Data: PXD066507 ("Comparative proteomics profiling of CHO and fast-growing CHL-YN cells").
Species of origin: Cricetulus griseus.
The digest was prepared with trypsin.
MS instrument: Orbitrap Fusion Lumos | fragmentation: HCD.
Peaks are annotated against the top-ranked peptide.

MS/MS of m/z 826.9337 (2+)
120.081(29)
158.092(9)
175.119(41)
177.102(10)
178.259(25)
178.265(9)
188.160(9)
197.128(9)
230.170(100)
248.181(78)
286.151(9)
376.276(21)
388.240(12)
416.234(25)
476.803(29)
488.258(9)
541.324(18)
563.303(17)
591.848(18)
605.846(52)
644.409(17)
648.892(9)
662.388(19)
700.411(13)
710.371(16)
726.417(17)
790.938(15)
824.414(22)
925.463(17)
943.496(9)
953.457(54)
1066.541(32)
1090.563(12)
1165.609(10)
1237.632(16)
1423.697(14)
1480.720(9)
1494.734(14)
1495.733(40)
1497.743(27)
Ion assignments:
* 230.170 = whole tag
* 953.457 = b6+
* 175.119 = y1+
* 1066.541 = b7+
* 120.081 = imm(F)
* 416.234 = b2+
* 824.414 = b5+
* 563.303 = b3+
* 925.463 = a6+
* 710.371 = b4+
* 1237.632 = y10+
* 700.411 = y6+
* 388.240 = a2+
* 1090.563 = y9+
* 1165.609 = b8+
* 943.496 = y8+
* 488.258 = y4+
* 286.151 = y2-NH3+
* 158.092 = y1-NH3+
Top hit: (tmt)-GEFFNELVGQQR
How sure: confident
Could also be: none in contention
Modifications: a TMT 6/10/11-plex tag on the N-terminus
Monoisotopic mass: 1651.8521 Da
Precursor error: +0.4 ppm
Matched intensity: 50%
From protein: Integrin beta (Itgb1, G3HZ55)
Precursor neutral mass: 1651.853 Da
Stretches of unproven order: G1-E2, G9-Q11